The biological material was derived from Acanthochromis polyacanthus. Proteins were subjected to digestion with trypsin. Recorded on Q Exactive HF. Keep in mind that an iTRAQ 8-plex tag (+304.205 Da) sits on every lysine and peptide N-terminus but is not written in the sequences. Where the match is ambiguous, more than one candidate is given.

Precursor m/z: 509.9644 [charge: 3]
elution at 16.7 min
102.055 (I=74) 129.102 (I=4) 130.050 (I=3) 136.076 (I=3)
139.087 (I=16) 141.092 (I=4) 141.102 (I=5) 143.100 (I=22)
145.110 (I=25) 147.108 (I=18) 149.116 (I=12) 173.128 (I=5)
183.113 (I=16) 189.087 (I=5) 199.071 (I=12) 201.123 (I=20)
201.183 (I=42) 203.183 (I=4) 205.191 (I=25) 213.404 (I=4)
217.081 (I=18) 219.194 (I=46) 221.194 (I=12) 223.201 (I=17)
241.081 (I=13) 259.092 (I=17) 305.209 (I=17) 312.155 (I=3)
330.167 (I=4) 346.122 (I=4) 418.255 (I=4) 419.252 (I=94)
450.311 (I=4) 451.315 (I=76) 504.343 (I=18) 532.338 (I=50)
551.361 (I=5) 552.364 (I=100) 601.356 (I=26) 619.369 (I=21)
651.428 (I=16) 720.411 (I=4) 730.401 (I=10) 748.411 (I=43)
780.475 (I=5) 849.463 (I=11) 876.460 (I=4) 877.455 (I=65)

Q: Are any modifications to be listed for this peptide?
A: No, none.

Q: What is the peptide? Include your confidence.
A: NLSEEVTK - firm, 99%

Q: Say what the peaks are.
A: 451.315 (y1 +K), 552.364 (y2 +T), 651.428 (y3 +V), 780.475 (y4 +E), 419.252 (b1 +N), 532.338 (b2 +L), 619.369 (b3 +S), 748.411 (b4 +E), 877.455 (b5 +E), 601.356 (b3-18), 730.401 (b4-18), 504.343 (a2), 720.411 (a4), 849.463 (a5), 173.128 (int(LS-28)), 183.113 (int(LS-18)), 189.087 (int(SE-28)), 199.071 (int(SE-18)), 201.123 (int(LS)), 217.081 (int(SE)), 241.081 (int(EE-18)), 259.092 (int(EE)), 312.155 (int(LSE-18)), 330.167 (int(LSE)), 346.122 (int(SEE)), 102.055 (Imm-E), 305.209 (tag ion)

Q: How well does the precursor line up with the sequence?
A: The calculated m/z comes out at 509.9661, for an error of -3.4 ppm.

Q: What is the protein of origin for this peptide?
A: ATP synthase-coupling factor 6, mitochondrial (A0A3Q1G577), residues 72 to 79.

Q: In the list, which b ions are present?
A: b1, b2, b3, b4 and b5.